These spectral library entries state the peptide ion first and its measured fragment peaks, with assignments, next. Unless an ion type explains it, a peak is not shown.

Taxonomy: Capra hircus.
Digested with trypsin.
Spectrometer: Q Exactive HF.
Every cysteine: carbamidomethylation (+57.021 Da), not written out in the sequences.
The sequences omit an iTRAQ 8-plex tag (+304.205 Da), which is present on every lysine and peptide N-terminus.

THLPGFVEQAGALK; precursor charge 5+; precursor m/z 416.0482
101.071,52.5 (immonium Q)
102.055,47.1 (immonium E)
110.072,33.7 (immonium H)
272.162,41.9 (b2(2+))
282.705,17.2 (y2(2+))
302.150,37.3 (internal-PGF)
305.210,39.1 (tag ion)
328.705,48.8 (b3(2+))
405.742,43.5 (b5(2+))
451.313,100.0 (y1)
479.280,28.1 (b6(2+))
528.818,17.5 (b7(2+))
543.319,67.1 (b2)
564.394,15.1 (y2)
656.397,65.4 (b3)
Estimated probability: 98%

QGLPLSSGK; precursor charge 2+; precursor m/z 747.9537
183.149,10.7 (internal-LP-CO)
211.144,7.0 (internal-LP)
305.208,20.3 (tag ion)
405.272,11.5 (a1)
433.267,71.5 (b1)
451.313,16.2 (y1)
462.288,6.7 (a2)
473.263,5.1 (b2-NH3)
490.288,100.0 (b2)
508.335,18.4 (y2)
575.379,56.2 (a3)
586.343,4.9 (b3-NH3)
595.367,20.2 (y3)
603.373,73.9 (b3)
682.401,24.6 (y4)
683.395,3.5 (b4-NH3)
700.429,6.4 (b4)
785.513,5.4 (a5)
795.489,8.9 (y5)
813.508,11.0 (b5)
874.527,4.4 (y6-H2O)
892.536,59.5 (y6)
1005.623,4.2 (y7)
1062.634,12.3 (y8)
Estimated probability: 99%

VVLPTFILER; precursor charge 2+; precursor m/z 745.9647
112.087,6.8 (immonium R-NH3)
158.092,6.9 (y1-NH3)
171.113,5.3 (internal-PT-CO)
175.119,72.9 (y1)
181.097,11.4 (internal-PT-H2O)
199.108,11.9 (internal-PT)
287.134,6.0 (y2-NH3)
304.165,5.5 (y2)
328.166,24.2 (internal-PTF-H2O)
346.177,33.0 (internal-PTF)
376.282,23.5 (a1)
400.220,9.9 (y3-NH3)
404.277,100.0 (b1)
417.247,10.9 (y3)
459.261,34.1 (internal-LPTF)
475.355,7.0 (a2)
503.346,42.4 (b2)
530.328,8.9 (y4)
572.346,15.6 (internal-PTFIL)
616.430,26.0 (b3)
677.398,9.8 (y5)
701.390,6.0 (internal-PTFILE)
778.447,9.9 (y6)
796.519,5.4 (b5-H2O)
814.539,6.3 (b5)
858.475,11.1 (y7-NH3)
875.500,77.3 (y7)
988.584,39.5 (y8)
1087.651,83.6 (y9)
Estimated probability: 99%

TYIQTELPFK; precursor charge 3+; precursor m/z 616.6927
101.071,34.9 (immonium Q)
102.055,33.9 (immonium E)
136.076,27.3 (immonium Y)
348.221,23.5 (y3(2+))
406.254,35.9 (b1)
451.314,69.7 (y1)
541.326,15.1 (a2)
551.308,20.6 (b2-H2O)
569.319,100.0 (b2)
598.383,40.0 (y2)
654.408,16.4 (a3)
682.404,60.7 (b3)
695.433,47.4 (y3)
810.462,26.7 (b4)
893.503,18.0 (b5-H2O)
911.517,12.7 (b5)
1040.552,20.0 (b6)
Estimated probability: 99%

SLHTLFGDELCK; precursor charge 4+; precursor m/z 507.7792
102.055,21.6 (immonium E)
110.071,77.7 (immonium H)
133.043,42.0 (immonium C(cam))
187.145,6.8 (internal-TL-CO)
197.129,5.6 (internal-TL-H2O)
215.140,5.3 (internal-TL)
305.209,14.3 (tag ion)
306.176,9.7 (y2(2+))
320.125,6.4 (internal-FGD)
321.696,62.1 (b3(2+))
362.715,5.3 (y3(2+))
363.214,75.8 (b4-H2O(2+))
372.220,100.0 (b4(2+))
392.241,21.0 (b1)
419.756,26.3 (b5-H2O(2+))
428.762,22.5 (b5(2+))
451.314,52.6 (y1)
477.329,9.5 (a2)
487.314,14.9 (b2-H2O)
493.291,4.2 (b6-H2O(2+))
502.296,9.1 (b6(2+))
505.325,42.9 (b2)
530.808,6.5 (b7(2+))
579.316,8.1 (b8-H2O(2+))
588.320,15.6 (b8(2+))
611.346,28.9 (y2)
614.386,10.0 (a3)
642.384,16.9 (b3)
725.418,6.5 (b4-H2O)
743.435,8.4 (b4)
Estimated probability: 99%

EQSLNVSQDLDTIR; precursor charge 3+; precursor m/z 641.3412
101.071,31.5 (immonium Q)
102.055,31.2 (immonium E)
175.119,60.7 (y1)
186.123,21.6 (y3-H2O(2+))
331.125,18.0 (internal-SQD)
389.252,62.5 (y3)
434.251,100.0 (b1)
504.277,25.2 (y4)
562.310,58.9 (b2)
617.361,61.9 (y5)
621.346,17.7 (a3)
631.332,74.4 (b3-H2O)
649.341,87.1 (b3)
732.389,44.5 (y6)
762.428,26.6 (b4)
843.417,16.7 (y7-NH3)
860.450,23.0 (y7)
876.466,60.7 (b5)
947.478,61.0 (y8)
Estimated probability: 99%